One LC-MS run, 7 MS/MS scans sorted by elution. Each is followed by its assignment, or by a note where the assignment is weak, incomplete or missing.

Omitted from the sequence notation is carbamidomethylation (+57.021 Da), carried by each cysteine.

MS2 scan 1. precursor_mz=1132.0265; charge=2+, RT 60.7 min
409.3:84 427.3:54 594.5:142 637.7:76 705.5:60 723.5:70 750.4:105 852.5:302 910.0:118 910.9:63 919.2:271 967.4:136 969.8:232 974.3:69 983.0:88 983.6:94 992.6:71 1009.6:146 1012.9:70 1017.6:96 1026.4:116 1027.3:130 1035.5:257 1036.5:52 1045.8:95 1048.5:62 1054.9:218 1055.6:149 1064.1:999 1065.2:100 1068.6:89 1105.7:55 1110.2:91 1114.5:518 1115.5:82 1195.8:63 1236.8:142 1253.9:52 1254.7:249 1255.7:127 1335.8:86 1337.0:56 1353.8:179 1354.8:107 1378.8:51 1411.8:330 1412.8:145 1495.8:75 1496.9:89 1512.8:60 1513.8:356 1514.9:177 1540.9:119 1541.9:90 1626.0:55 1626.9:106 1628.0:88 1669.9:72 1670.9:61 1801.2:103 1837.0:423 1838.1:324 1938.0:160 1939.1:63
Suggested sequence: HGMTPIICVGETDEER(+10)ESGK(+8)
Match confidence: almost certain
Protein: Triosephosphate isomerase (tpiA, A6QF83); Protein's organism: Staphylococcus aureus; Observed mass: 2262.038 Da
Explained peaks: 409.3 is b4-H2O | 427.3 is b4 | 594.5 is y5 | 705.5 is y6-H2O | 723.5 is y6 | 750.4 is b7 | 852.5 is y7 | 919.2 is y16²⁺ | 969.8 is y17²⁺ | 992.6 is b9-NH3 | 1009.6 is b9 | 1048.5 is b10-H2O | 1068.6 is y9 | 1195.8 is b11 | 1236.8 is y11-H2O | 1254.7 is y11 | 1255.7 is y11 13C | 1335.8 is y12-H2O | 1337.0 is y12-H2O 13C | 1353.8 is y12 | 1354.8 is y12 13C | 1411.8 is b13 | 1412.8 is b13 13C | 1495.8 is y13-H2O | 1512.8 is a14 | 1513.8 is y13 | 1514.9 is y13 13C | 1540.9 is b14 | 1541.9 is b14 13C | 1626.9 is y14 | 1628.0 is y14 13C | 1669.9 is b15 | 1670.9 is b15 13C | 1837.0 is y16 | 1838.1 is y16 13C | 1938.0 is y17 | 1939.1 is y17 13C

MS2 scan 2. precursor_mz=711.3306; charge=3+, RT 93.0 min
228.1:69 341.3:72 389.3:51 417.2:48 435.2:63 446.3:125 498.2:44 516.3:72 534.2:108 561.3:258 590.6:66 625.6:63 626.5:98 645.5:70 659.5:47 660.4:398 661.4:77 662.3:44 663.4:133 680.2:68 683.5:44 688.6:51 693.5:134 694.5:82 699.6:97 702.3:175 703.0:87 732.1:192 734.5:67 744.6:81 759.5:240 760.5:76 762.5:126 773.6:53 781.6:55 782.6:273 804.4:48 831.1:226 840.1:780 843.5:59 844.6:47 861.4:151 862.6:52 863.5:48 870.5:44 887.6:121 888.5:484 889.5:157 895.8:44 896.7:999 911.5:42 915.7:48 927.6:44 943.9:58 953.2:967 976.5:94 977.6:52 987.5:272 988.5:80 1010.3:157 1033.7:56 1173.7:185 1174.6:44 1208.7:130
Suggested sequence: INILDTPGHEDFSEDTYR(+10)
Match confidence: almost certain
Protein: Peptide chain release factor 3 (prfC, A6QFN0); Protein's organism: Staphylococcus aureus; Observed mass: 2130.970 Da
Explained peaks: 228.1 is b2 | 341.3 is b3 | 683.5 is y11²⁺ | 693.5 is y5 | 732.1 is y12²⁺ | 782.6 is y13²⁺ | 840.1 is y14²⁺ | 887.6 is y15-H2O²⁺ | 896.7 is y15²⁺ | 953.2 is y16²⁺ | 1010.3 is y17²⁺

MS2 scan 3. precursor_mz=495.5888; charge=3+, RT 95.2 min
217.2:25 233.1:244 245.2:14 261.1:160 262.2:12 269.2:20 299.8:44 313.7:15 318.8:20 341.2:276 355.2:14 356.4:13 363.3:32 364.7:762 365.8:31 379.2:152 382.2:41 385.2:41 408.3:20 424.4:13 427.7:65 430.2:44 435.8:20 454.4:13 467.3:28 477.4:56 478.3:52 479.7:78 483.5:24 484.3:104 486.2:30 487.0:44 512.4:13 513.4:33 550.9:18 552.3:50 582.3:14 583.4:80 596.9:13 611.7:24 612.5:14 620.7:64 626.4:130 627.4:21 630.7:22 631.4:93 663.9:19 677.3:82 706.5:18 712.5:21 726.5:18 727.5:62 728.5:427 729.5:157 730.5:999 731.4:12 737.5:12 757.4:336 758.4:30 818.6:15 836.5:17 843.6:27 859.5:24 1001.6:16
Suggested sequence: MLHPFMPFVTEK(+8)
Match confidence: almost certain
Protein: Valine--tRNA ligase (valS, A6QHJ8); Protein's organism: Staphylococcus aureus; Observed mass: 1483.745 Da
Explained peaks: 217.2 is a2 | 364.7 is y6²⁺ | 379.2 is b6²⁺ | 382.2 is b3 | 385.2 is y3 | 427.7 is b7²⁺ | 430.2 is y7²⁺ | 467.3 is y4-NH3 | 484.3 is y4 | 552.3 is y9²⁺ | 626.4 is b5 | 627.4 is b5 13C | 631.4 is y5 | 677.3 is y11²⁺ | 728.5 is y6 | 729.5 is y6 13C | 757.4 is b6 | 758.4 is b6 13C | 859.5 is y7

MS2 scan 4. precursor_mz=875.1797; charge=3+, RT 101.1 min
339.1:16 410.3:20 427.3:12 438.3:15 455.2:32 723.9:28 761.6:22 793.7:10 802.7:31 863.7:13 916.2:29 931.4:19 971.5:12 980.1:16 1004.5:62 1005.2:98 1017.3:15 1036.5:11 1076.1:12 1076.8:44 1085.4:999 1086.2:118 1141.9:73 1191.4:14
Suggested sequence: VGNALPLQNIPVGTVVHNIELK(+8)PGK(+8)
Match confidence: highly likely
Protein: Large ribosomal subunit protein uL2 (rplB, A6QJ89); Protein's organism: Staphylococcus aureus; Observed mass: 2622.517 Da
Explained peaks: 455.2 is b5 | 723.9 is y20³⁺ | 761.6 is y21³⁺ | 802.7 is y15²⁺ | 916.2 is y17²⁺ | 1085.4 is y20²⁺ | 1141.9 is y21²⁺

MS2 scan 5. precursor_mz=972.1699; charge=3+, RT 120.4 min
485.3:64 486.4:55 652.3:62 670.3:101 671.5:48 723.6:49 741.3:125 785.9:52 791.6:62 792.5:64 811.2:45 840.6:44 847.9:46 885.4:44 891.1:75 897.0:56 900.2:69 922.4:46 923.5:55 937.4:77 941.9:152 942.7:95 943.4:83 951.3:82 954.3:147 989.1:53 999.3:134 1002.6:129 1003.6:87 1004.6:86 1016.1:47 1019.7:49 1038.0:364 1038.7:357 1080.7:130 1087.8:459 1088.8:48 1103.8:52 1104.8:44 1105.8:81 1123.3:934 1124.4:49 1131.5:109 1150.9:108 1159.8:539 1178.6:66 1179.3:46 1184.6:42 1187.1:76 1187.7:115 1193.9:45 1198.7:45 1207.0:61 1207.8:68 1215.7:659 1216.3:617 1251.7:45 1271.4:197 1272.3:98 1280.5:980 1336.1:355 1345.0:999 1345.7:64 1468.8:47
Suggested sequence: LLEEGQAVEFEVVEGDR(+10)GPQAANVVK(+8)L
Match confidence: highly likely
Protein: Cold shock protein CspA (cspA_2, A0A6N3ELR4); Protein's organism: Staphylococcus aureus; Observed mass: 2913.488 Da
Explained peaks: 485.3 is b4 | 652.3 is b6-H2O | 670.3 is b6 | 671.5 is b6 13C | 741.3 is b7 | 840.6 is b8 | 900.2 is y17²⁺ | 1038.0 is y19²⁺ | 1087.8 is y20²⁺ | 1123.3 is y21²⁺ | 1187.1 is y22²⁺ | 1215.7 is y23²⁺ | 1271.4 is y24-H2O²⁺ | 1280.5 is y24²⁺ | 1345.0 is y25²⁺

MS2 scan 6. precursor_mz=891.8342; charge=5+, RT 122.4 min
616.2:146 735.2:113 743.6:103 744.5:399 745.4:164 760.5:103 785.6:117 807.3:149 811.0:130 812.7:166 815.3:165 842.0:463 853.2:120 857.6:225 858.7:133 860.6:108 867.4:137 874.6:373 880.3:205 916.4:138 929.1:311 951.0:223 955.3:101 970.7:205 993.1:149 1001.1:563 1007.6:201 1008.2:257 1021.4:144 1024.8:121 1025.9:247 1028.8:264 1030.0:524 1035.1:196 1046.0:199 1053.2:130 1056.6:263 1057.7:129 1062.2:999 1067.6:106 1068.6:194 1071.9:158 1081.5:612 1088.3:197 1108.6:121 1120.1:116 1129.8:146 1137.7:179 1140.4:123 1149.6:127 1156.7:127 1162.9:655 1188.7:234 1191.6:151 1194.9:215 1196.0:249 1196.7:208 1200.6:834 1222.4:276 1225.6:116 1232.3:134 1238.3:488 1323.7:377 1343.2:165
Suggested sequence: ELK(+8)EEHGYFEPQQFENPANPEVHELTTGPELLQQFEGK(+8)
Match confidence: highly likely
Protein: Cysteine synthase (cysK, P63870); Protein's organism: Staphylococcus aureus; Observed mass: 4454.135 Da
Explained peaks: 744.5 is y6 | 745.4 is y6 13C | 812.7 is b13²⁺ | 857.6 is y7 | 858.7 is y7 13C | 874.6 is b22³⁺ | 970.7 is y8 | 1001.1 is b25³⁺ | 1007.6 is b16²⁺ | 1137.7 is y20²⁺ | 1162.9 is b30³⁺ | 1196.7 is y10 | 1200.6 is b31³⁺ | 1238.3 is b32³⁺ | 1323.7 is b34³⁺ | 1343.2 is y24²⁺

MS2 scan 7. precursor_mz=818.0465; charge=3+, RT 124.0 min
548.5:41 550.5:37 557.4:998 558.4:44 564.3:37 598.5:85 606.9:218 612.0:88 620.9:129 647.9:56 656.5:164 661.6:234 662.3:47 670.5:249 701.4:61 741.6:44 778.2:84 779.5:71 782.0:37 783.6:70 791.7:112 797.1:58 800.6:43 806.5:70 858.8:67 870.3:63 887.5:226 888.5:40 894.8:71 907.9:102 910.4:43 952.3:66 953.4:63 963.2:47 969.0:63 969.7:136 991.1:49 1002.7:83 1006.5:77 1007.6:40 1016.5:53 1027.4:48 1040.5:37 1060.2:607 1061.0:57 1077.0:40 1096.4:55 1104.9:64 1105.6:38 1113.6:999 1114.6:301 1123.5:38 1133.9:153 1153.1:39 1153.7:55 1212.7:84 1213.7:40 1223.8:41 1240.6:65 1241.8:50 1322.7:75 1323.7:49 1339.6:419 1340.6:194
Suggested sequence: WFN(deam)TNYHYIVPEWDNVEPK
Match confidence: about even
Other contenders: WFNTN(deam)YHYIVPEWDNVEPK (about even)
Protein: 5-methyltetrahydropteroyltriglutamate--homocysteine methyltransferase (metE, A6QE38); Protein's organism: Staphylococcus aureus; Observed mass: 2451.118 Da
Explained peaks (top candidate): 557.4 is y9²⁺ | 606.9 is y10²⁺ | 612.0 is b9-H2O²⁺ | 620.9 is b9²⁺ | 661.6 is b10-H2O²⁺ | 670.5 is b10²⁺ | 701.4 is y6 | 783.6 is b12²⁺ | 887.5 is y7 | 888.5 is y7 13C | 991.1 is b15²⁺ | 1002.7 is y16²⁺ | 1016.5 is y8 | 1060.2 is y17²⁺ | 1113.6 is y9 | 1114.6 is y9 13C | 1133.9 is y18²⁺ | 1153.7 is b18²⁺ | 1212.7 is y10 | 1213.7 is y10 13C | 1240.6 is b9 | 1241.8 is b9 13C | 1339.6 is b10 | 1340.6 is b10 13C

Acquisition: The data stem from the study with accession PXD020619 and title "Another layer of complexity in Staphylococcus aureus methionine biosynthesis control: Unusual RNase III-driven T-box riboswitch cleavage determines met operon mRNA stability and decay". Sampled organism(s): Staphylococcus aureus subsp. aureus str. Newman. Peptides were produced with trypsin as the protease. Tandem mass spectra were obtained by CID. Low-resolution MS/MS; allow 0.5 m/z on fragment masses.